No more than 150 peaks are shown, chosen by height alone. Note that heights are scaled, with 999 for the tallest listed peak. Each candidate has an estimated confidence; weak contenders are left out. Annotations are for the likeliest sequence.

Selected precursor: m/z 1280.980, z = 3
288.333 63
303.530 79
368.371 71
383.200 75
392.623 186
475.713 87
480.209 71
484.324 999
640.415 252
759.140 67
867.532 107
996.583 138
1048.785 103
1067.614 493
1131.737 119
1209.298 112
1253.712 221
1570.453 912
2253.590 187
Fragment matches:
- y4, 484.324
- y6, 640.415
- y8, 867.532
- y9, 996.583
- y10, 1067.614
- y12, 1253.712
Top candidate: VFATEFSSQLPGTNSSTLIQSDNYSVAENIGVPIVR
How sure: 60%

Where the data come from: Sample from Schistosoma mansoni. Recorded for this sample: material: esophageal fragment; time: adult, 45 days after mouse infection. Cleaved with trypsin.